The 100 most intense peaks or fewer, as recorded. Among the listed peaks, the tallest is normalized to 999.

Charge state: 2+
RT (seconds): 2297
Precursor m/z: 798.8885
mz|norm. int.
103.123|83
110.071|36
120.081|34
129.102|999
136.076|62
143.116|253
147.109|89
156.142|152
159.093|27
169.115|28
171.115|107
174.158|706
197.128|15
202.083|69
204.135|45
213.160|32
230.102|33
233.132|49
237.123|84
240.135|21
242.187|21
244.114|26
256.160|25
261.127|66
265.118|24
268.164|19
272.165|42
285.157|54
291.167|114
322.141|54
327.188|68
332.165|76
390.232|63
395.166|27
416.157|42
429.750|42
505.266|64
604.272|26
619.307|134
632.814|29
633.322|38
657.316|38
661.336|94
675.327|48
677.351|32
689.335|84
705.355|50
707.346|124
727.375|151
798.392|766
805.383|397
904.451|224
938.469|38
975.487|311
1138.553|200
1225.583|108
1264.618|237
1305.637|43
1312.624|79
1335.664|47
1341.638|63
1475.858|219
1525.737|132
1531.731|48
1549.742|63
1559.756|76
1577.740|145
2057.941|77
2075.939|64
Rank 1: GINSSYAVWNDVSGK, 99%
Modifications: none | Molecular formula: C70H105N19O24 | Error: +2.8 ppm | Matched intensity: 42% | Bonds covered: 12 of 14 | Order not fixed by the main ion series: G1-I2, G14-K15
Peak labels: 129.102 y(1)-H2O | 805.383 y(7) | 975.487 y(9) | 143.116 a(2) | 904.451 y(8) | 1138.553 y(10) | 619.307 y(6) | 291.167 y(3) | 1225.583 y(11) | 171.115 b(2) | 1312.624 y(12) | 505.266 y(5) | 390.232 y(4) | 136.076 imm(Y) | 322.141 int(SYA) | 285.157 b(3) | 204.135 y(2) | 416.157 int(WND) | 159.093 imm(W) | 604.272 b(6)-H2O

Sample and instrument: The protease used was trypsin.